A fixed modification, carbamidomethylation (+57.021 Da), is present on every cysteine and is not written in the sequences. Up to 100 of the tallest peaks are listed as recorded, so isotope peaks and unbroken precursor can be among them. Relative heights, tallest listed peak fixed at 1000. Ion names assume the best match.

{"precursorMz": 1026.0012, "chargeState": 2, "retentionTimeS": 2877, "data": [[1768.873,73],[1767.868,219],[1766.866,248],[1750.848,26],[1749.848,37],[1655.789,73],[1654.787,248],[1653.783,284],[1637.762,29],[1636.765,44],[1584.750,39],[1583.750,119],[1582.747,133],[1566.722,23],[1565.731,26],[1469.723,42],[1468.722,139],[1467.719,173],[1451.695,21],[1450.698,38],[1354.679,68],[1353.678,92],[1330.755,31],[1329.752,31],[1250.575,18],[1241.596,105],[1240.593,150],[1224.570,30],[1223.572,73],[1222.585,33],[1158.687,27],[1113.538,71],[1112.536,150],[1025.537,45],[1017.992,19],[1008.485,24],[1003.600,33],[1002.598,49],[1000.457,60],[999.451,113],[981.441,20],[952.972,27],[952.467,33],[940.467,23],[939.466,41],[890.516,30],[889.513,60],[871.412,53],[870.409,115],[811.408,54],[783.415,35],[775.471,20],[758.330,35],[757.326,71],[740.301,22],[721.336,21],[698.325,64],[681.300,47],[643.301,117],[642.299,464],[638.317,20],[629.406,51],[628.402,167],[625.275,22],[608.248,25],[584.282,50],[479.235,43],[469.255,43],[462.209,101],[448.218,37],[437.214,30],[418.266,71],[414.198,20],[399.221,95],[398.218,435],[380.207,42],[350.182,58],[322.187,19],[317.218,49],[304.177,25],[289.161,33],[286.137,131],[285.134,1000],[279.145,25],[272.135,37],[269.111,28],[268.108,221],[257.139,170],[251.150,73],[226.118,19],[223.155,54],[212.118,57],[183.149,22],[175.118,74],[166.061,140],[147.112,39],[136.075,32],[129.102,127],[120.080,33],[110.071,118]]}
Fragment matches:
175.118,y1 +R
289.161,y2 +N
479.235,y3 +W(kyn)
642.299,y4 +Y
757.326,y5 +D
870.409,y6 +L
999.451,y7 +E
1112.536,y8 +L
1240.593,y9 +Q
1353.678,y10 +L
1467.719,y11 +N
1582.747,y12 +D
1653.783,y13 +A
1766.866,y14 +L
952.467,y15++ +H
285.134,b2 +FH
398.218,b3 +L
469.255,b4 +A
584.282,b5 +D
698.325,b6 +N
811.408,b7 +L
939.466,b8 +Q
272.135,y2-NH3
462.209,y3-NH3
625.275,y4-NH3
740.301,y5-NH3
981.441,y7-H2O
1222.585,y9-H2O
1223.572,y9-NH3
1450.698,y11-NH3
1565.731,y12-NH3
1636.765,y13-NH3
1749.848,y14-NH3
380.207,b3-H2O
681.300,b6-NH3
257.139,a2
783.415,a7
223.155,internal HL-CO
251.150,internal HL
322.187,internal HLA
414.198,internal LADN
437.214,internal HLAD
110.071,imm(H)
120.080,imm(F)
136.075,imm(Y)
286.137,b2 13C
399.221,b3 13C
643.301,y4 13C
758.330,y5 13C
871.412,y6 13C
940.467,b8 13C
952.972,y15++ 13C
1000.457,y7 13C
1113.538,y8 13C
1224.570,y9-NH3 13C
1241.596,y9 13C
1354.679,y10 13C
1451.695,y11-NH3 13C
1468.722,y11 13C
1469.723,y11 13C2
1566.722,y12-NH3 13C
1583.750,y12 13C
1584.750,y12 13C2
1637.762,y13-NH3 13C
1654.787,y13 13C
1655.789,y13 13C2
1750.848,y14-NH3 13C
1767.868,y14 13C
1768.873,y14 13C2
Rank 1: FHLADNLQLELDYW(kyn)NR [very likely, 90%]
Modifications: oxidation to kynurenine on W14 | Molecular formula: C93H135N25O28 | Bonds covered: 15 of 15 | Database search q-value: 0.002 | Measured neutral mass: 2049.988 Da

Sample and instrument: The analysed material came from Prevotella intermedia ATCC 25611 = DSM 20706. Digestion: trypsin. The mass spectrometer was Orbitrap Fusion Lumos.